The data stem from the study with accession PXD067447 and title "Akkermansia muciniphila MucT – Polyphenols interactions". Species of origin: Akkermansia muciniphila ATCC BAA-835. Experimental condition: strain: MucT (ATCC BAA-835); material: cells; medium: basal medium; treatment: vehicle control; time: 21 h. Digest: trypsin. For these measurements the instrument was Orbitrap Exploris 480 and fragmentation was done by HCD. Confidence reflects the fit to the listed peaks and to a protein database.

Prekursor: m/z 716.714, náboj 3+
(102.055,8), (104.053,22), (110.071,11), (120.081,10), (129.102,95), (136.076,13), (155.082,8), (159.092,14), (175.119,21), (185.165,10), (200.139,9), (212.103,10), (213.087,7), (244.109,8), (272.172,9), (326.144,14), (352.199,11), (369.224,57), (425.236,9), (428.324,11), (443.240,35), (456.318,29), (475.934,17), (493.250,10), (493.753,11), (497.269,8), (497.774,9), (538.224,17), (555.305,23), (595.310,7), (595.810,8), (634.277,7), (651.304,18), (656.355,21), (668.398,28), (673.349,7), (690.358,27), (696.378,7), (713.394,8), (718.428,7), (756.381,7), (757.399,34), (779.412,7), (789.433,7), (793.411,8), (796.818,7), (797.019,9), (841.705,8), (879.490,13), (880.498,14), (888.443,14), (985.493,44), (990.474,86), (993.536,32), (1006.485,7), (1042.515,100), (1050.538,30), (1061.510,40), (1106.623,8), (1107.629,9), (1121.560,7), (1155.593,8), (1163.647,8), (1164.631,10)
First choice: KITIPDPNNIGPMTTWPPR
Confidence: 99%
PTMs: none
Explained intensity: 54%
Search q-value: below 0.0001
Protein's organism: Akkermansia muciniphila
Residues whose order the peaks leave open: K1-I4, P5-D6, P7-N8
Ions assigned:
104.053 immonium M
155.082 internal GP
159.092 immonium W
175.119 y1
212.103 internal PN
213.087 internal PD
272.172 y2
326.144 internal PNN
352.199 y3-NH3
369.224 y3
428.324 a4
456.318 b4
493.250 y8++
493.753 y8++ iso1
497.269 b9++
497.774 b9++ iso1
538.224 internal PDPNN
555.305 y4
656.355 y5
668.398 b6
696.378 b13++
757.399 y6
879.490 b8
880.498 b8 iso1
888.443 y7
985.493 y8
993.536 b9
1042.515 y9
1106.623 b10
1107.629 b10 iso1
1155.593 y10
1163.647 b11